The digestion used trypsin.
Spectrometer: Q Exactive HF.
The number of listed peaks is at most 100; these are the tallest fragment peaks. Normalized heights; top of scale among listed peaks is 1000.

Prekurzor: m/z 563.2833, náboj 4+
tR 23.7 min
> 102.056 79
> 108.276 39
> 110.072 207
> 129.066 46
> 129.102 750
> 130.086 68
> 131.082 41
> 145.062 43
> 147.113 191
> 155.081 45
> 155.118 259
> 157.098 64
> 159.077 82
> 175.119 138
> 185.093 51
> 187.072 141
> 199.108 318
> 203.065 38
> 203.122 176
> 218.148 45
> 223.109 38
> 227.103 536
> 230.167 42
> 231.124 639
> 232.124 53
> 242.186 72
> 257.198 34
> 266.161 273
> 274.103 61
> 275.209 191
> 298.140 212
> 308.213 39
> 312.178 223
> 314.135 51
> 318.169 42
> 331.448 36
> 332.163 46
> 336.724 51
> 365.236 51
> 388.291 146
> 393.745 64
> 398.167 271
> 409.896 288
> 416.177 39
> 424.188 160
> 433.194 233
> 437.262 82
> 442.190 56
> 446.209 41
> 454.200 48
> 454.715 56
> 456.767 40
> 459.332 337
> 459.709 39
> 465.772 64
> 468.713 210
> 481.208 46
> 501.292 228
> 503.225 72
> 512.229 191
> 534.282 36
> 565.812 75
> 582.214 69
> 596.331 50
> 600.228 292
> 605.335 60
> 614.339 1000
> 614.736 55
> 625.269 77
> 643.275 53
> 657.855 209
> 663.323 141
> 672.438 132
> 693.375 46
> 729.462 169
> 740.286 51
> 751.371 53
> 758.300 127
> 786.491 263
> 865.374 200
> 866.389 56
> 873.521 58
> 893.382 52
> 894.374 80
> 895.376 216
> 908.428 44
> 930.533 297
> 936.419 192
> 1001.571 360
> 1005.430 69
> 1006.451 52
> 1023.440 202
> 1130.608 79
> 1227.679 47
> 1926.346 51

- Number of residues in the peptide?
  It has 25 residues.

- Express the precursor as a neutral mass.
  2249.104 Da = 4 × (m/z − 1.00728).

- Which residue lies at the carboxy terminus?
  Lysine [K].

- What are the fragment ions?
  147.113 (y1) | 275.209 (y2) | 388.291 (y3) | 459.332 (y4) | 230.167 (y4 2+) | 308.213 (y6 2+) | 672.438 (y7) | 336.724 (y7 2+) | 729.462 (y8) | 365.236 (y8 2+) | 786.491 (y9) | 393.745 (y9 2+) | 873.521 (y10) | 437.262 (y10 2+) | 930.533 (y11) | 465.772 (y11 2+) | 1001.571 (y12) | 501.292 (y12 2+) | 1130.608 (y13) | 565.812 (y13 2+) | 1227.679 (y14) | 614.339 (y14 2+) | 409.896 (y14 3+) | 657.855 (y15 2+) | 693.375 (y16 2+) | 266.161 (b2) | 534.282 (b6) | 663.323 (b7) | 332.163 (b7 2+) | 865.374 (b9) | 433.194 (b9 2+) | 936.419 (b10) | 468.713 (b10 2+) | 1023.440 (b11) | 512.229 (b11 2+) | 625.269 (b13 2+) | 129.102 (y1-H2O) | 130.086 (y1-NH3) | 257.198 (y2-H2O) | 456.767 (y11-H2O 2+) | 605.335 (y14-H2O 2+) | 424.188 (b9-H2O 2+) | 459.709 (b10-H2O 2+) | 1005.430 (b11-H2O) | 503.225 (b11-H2O 2+) | 908.428 (a10) | 129.066 (int(AG)) | 131.082 (int(AS-CO)) | 145.062 (int(GS)) | 155.081 (int(PG)) | 157.098 (int(GV)) | 159.077 (int(AS)) | 185.093 (int(SP)) | 187.072 (int(GE)) | 199.108 (int(PE-CO)) | 203.065 (int(SD)) | 227.103 (int(PE)) | 242.186 (int(LK)) | 274.103 (int(GES)) | 298.140 (int(PEA)) | 314.135 (int(SPE)) | 398.167 (int(PGGGE)) | 442.190 (int(PEAGS)) | 102.056 (Imm-E) | 110.072 (Imm-H)

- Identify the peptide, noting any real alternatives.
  {"KHPGGGESDASPEAGSGGGGVALKK": "99%"}

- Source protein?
  Large neutral amino acids transporter small subunit 2 (SLC7A8, Q9UHI5), residues 14 to 38.

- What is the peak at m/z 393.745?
  The signal at m/z 393.745 corresponds to y9 2+, namely the last 9 residues (GGGGVALKK), charge 2+.